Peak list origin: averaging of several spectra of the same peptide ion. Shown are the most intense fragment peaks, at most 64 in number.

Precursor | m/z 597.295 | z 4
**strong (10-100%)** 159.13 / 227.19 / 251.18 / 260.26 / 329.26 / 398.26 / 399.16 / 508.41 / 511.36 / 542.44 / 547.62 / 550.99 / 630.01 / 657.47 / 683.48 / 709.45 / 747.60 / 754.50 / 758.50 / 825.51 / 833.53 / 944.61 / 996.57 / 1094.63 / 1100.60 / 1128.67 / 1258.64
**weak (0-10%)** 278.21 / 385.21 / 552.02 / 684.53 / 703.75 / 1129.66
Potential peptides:
1. RLTHNSFEDGTPSWTPYHLK: very high, 99%
Mods: none; Formula: C108H156N30O32
Peaks accounted for:
m/z 260.26: y2+
m/z 657.47: y5+
m/z 329.26: y5++
m/z 758.50: y6+
m/z 944.61: y7+
m/z 1128.67: y9+
m/z 511.36: y13+++
m/z 508.41: b4+
m/z 709.45: b6+
m/z 1100.60: b9+
m/z 550.99: b9++
m/z 1258.64: b11+
m/z 630.01: b11++
m/z 747.60: b19+++
m/z 159.13: immonium W
m/z 1129.66: y9+ isotope

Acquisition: The sample is from Zea mays. The peptide ions were fragmented by HCD. The fragment scans are low resolution (about ±0.5 m/z).